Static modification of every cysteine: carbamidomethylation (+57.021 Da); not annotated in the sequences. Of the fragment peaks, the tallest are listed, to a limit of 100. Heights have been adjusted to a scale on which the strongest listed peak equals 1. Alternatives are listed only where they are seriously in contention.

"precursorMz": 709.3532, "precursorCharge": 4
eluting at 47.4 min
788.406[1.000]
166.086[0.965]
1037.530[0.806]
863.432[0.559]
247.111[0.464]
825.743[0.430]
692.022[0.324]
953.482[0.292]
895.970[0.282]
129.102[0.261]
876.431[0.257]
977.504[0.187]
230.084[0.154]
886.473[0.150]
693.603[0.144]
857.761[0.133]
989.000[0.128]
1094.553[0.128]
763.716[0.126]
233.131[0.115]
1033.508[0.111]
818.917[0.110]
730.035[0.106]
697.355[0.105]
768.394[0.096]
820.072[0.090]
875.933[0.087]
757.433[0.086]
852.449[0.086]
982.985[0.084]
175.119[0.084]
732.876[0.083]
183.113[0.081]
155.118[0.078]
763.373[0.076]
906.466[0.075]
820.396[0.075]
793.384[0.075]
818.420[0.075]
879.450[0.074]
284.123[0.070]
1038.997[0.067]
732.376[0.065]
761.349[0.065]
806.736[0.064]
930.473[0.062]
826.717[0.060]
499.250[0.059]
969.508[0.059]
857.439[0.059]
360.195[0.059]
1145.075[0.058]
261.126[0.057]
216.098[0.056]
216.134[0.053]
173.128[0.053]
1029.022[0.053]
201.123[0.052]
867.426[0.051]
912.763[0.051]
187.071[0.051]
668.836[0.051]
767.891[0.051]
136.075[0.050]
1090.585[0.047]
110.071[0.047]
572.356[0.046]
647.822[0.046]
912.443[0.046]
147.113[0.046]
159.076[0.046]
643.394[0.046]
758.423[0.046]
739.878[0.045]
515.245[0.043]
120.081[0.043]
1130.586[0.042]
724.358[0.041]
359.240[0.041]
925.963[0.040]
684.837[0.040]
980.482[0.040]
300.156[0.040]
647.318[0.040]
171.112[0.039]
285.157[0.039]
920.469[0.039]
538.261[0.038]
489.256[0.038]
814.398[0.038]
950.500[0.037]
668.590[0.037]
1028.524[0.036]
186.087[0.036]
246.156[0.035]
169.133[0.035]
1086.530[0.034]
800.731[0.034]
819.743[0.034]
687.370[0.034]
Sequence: VM(ox)LGETNPADSKPGTIRGDFCIQVGR, 99%
Mods: oxidation on M2
Calculated monoisotopic mass: 2833.3851 Da
Explained intensity: 56%
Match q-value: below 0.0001
Observed mass: 2833.384 Da
Residues whose order the peaks leave open: G14-I16, R17-D19, I22-G25
Annotated peaks: 120.081 imm F, 159.076 int. GT, 171.112 int. LG, 175.119 y1, 183.113 b2-64, 187.071 int. GE, 216.098 int. TN, 216.134 int. SK, 233.131 int. M(ox)L-28, 247.111 b2, 261.126 int. M(ox)L, 284.123 int. PAD, 285.157 int. QVG, 300.156 int. LGE, 360.195 b3, 499.250 int. PADSK, 572.356 y5, 647.822 y24(4+), 692.022 y19(3+), 697.355 b7-64, 730.035 y20(3+), 732.376 y6, 739.878 y13(2+), 761.349 b7, 763.716 y21(3+), 788.406 y14(2+), 806.736 y22(3+), 814.398 b16(2+), 825.743 y23(3+), 852.449 y15(2+), 863.432 y24(3+), 879.450 y7, 895.970 y16(2+), 912.443 y25(3+), 953.482 y17(2+), 980.482 y18-17(2+), 989.000 y18(2+), 1028.524 y19-18(2+), 1029.022 y19-17(2+), 1037.530 y19(2+), 1094.553 y20(2+), 1145.075 y21(2+)

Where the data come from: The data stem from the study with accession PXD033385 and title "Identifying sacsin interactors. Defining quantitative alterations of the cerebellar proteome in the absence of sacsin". The study covers Homo sapiens and Mus musculus. The sample: strain: C57BL/6; material: cerebellum; genotype: Sacs knockout; extract: whole tissue lysate (8 M urea); method: Orbitrap Exploris 480. Protease: trypsin. The experiment used HCD for fragmentation.